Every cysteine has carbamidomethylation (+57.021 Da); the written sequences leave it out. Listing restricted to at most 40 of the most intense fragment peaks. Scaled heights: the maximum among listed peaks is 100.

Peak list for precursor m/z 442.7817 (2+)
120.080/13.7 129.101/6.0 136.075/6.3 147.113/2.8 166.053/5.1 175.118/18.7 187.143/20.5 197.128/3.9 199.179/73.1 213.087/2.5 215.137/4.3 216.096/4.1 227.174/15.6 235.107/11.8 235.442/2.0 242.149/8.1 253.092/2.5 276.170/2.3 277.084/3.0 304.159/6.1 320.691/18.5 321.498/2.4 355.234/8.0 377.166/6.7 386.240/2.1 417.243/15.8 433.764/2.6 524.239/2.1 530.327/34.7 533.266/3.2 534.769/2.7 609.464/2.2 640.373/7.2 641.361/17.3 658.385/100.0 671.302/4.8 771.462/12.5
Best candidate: LIQIIER [secure, 99%]
Modified residues: none | Elemental formula: C40H73N11O11 | Calculated monoisotopic mass: 883.5491 Da | Share of listed intensity explained: 74% | Protein: Probable methylenetetrahydrofolate reductase (NADPH) (mthf-1, Q17693) | Neutral mass: 883.549 Da
Fragment assignments: 658.385 y5, 199.179 a2, 530.327 y4, 175.118 y1, 320.691 y5-18(2+), 641.361 y5-17, 417.243 y3, 227.174 b2, 771.462 y6, 242.149 internal IQ, 355.234 b3, 640.373 y5-18, 304.159 y2, 386.240 y6(2+)

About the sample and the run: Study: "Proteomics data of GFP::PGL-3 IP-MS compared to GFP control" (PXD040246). Derived from Caenorhabditis elegans. The peptides come from proteins digested with trypsin. Data were collected with HCD fragmentation on Orbitrap Exploris 480.